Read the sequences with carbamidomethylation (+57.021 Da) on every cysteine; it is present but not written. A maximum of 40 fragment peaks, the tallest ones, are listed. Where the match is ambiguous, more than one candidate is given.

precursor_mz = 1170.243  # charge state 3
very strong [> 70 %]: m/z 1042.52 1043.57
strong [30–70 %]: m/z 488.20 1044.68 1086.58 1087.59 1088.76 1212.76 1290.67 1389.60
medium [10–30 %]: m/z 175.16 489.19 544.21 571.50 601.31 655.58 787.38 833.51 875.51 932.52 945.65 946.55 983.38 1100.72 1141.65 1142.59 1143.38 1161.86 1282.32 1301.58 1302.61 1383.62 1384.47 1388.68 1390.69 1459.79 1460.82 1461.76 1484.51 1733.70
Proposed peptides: {"AEETLEAWRPPPPCLTSLASCVPASSVLPTDR picked at isotope +1": 0.35}
Fragment annotation: 175.16 = y1 | 488.20 = y4 | 601.31 = y5 | 787.38 = y7 | 1042.52 = y10 | 1141.65 = y11 | 571.50 = y11^2 | 1301.58 = y12 | 1388.68 = y13 | 1459.79 = y14 | 544.21 = b5 | 1086.58 = b9 | 1282.32 = b23^2 | 1142.59 = y11+i | 1302.61 = y12+i

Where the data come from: Species in the dataset: Homo sapiens and Human coronavirus OC43. The peptides come from proteins digested with trypsin. The fragmentation method was HCD, and the measurements were made on Orbitrap Fusion Lumos. Fragment tolerance: 0.5 m/z.